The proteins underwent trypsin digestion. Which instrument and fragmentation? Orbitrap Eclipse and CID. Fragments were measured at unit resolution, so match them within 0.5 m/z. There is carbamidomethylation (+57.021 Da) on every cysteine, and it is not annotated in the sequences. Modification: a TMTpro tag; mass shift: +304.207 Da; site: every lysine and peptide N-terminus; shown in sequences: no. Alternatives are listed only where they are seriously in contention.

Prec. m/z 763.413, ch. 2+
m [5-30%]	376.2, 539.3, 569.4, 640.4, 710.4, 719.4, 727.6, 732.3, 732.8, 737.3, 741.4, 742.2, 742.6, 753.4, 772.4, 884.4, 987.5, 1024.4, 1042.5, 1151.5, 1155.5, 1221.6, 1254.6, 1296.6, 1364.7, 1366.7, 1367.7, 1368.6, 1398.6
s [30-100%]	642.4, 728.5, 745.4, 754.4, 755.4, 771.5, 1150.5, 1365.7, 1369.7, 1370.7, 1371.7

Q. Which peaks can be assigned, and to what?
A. 642.4 (y6), 771.5 (y7 +E), 987.5 (y9 +TD), 1150.5 (y10 +Y), 376.2 (b1 +A), 539.3 (b2 +Y), 640.4 (b3 +T), 755.4 (b4 +D), 884.4 (b5 +E), 1042.5 (b7 +GT), 1155.5 (b8 +L), 1254.6 (b9 +V), 753.4 (y7-H2O), 737.3 (b4-H2O), 1024.4 (b7-H2O), 754.4 (p-H2O 2+), 772.4 (y7 iso1), 1151.5 (y10 iso1)

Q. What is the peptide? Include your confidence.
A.
1. AYTDEGTLVPR 99%